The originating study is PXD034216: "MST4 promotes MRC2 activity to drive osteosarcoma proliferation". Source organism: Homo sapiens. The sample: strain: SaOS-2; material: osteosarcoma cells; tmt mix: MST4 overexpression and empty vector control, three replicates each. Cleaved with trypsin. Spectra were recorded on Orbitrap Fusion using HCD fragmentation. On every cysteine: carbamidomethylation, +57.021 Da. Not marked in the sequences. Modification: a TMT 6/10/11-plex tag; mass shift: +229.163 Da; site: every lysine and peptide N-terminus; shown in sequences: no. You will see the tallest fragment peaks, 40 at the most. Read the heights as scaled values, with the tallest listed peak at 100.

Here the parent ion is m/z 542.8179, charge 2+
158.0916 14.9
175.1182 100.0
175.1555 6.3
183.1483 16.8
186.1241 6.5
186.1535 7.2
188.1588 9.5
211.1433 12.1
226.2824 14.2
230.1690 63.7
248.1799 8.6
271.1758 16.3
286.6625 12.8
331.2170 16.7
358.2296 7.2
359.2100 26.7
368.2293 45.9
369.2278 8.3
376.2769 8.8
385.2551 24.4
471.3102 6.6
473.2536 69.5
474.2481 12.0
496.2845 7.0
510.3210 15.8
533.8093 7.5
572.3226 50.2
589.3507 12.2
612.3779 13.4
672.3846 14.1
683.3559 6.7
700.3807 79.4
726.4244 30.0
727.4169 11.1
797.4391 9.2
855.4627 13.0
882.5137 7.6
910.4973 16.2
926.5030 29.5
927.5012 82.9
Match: ENVQPLR
Chance of being right: 0.99
Monoisotopic mass: 1083.6239 Da
Protein match: Mitotic checkpoint serine/threonine-protein kinase BUB1 beta (BUB1B, O60566)
Position in protein: 27-33
Protein's organism: Homo sapiens
Assigned peaks: y1 = 175.1182 | y3 = 385.2551 | y5 = 612.3779 | y6 = 726.4244 | b1 = 359.2100 | b2 = 473.2536 | b3 = 572.3226 | b4 = 700.3807 | b5 = 797.4391 | y1-17 = 158.0916 | y2-17 = 271.1758 | y3-17 = 368.2293 | y4-17 = 496.2845 | b4-17 = 683.3559 | a1 = 331.2170 | a4 = 672.3846 | parent-18(2+) = 533.8093 | internal PL-28 = 183.1483 | internal PL = 211.1433 | tag ion = 230.1690